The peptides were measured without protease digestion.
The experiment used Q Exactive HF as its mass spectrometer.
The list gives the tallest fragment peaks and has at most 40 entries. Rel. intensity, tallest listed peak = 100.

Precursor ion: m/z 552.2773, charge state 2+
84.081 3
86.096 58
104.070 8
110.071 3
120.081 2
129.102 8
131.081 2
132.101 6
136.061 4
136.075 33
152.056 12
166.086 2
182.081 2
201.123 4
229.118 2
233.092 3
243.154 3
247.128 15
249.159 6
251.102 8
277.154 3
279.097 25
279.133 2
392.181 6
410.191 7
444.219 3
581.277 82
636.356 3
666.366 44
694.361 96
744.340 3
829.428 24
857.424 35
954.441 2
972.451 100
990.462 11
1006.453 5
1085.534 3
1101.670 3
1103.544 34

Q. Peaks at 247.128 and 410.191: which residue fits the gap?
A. Observed 163.063, residue mass 163.063, matched to tyrosine (Y).

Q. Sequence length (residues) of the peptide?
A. 9 amino acid residues.

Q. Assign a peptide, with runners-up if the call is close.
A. SAREHIYDL, 0.99

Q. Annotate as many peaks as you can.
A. 86.096 [L/I immonium], 110.071 [H immonium], 131.081 [a2], 132.101 [y1], 136.075 [Y immonium], 229.118 [y2-H2O], 247.128 [y2], 249.159 [int IY-CO], 251.102 [int YD-CO], 277.154 [int IY], 279.097 [int YD], 392.181 [y3-H2O], 410.191 [y3], 444.219 [b4], 581.277 [b5], 666.366 [a6], 694.361 [b6], 829.428 [a7], 857.424 [b7], 954.441 [b8-H2O], 972.451 [b8], 1103.544 [precursor]